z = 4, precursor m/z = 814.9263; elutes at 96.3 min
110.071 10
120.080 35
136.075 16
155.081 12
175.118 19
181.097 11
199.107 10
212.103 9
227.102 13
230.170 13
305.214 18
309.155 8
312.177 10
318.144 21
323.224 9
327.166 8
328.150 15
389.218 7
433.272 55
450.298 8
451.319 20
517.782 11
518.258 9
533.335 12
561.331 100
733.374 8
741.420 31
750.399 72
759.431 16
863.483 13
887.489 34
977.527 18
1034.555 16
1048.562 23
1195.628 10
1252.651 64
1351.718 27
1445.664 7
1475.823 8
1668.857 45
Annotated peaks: {"175.118": "y1 +R", "312.177": "y2 +H", "750.399": "y6", "863.483": "y7 +L", "977.527": "y8 +N", "1048.562": "y9 +A", "1195.628": "y10 +F", "1252.651": "y11 +G", "1351.718": "y12 +V", "1668.857": "y15 +PGY", "433.272": "b1 +[+304.2071]-Q", "561.331": "b2 +Q", "759.431": "b4 +PT", "887.489": "b5 +Q", "1034.555": "b6 +F", "733.374": "y6-NH3", "741.420": "b4-H2O", "533.335": "a2", "155.081": "internal-PG", "181.097": "internal-PT-H2O", "199.107": "internal-PT", "212.103": "internal-NP", "227.102": "internal-PE", "309.155": "internal-QPT-H2O", "318.144": "internal-PGY", "327.166": "internal-QPT", "328.150": "internal-PET", "389.218": "internal-QFI", "110.071": "imm(H)", "120.080": "imm(F)", "136.075": "imm(Y)", "305.214": "intact tag"}
Interpretation: [+304.2071]-QQPTQFINPETPGYVGFANLPNQVHR, firm, 99%
Calculated mass: 3255.6750 Da; Precursor mass error: +0.3 ppm; Matched intensity: 90%; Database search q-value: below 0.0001; Taxon: Mus musculus; Precursor neutral mass: 3255.676 Da

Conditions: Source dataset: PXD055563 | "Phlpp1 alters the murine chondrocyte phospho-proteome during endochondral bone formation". Taxon: Mus musculus. Recorded for this sample: material: chondrocytes; extract: total protein (unenriched); fraction: 06. Peptides were produced with trypsin as the protease. MS/MS acquired on Orbitrap Fusion Lumos.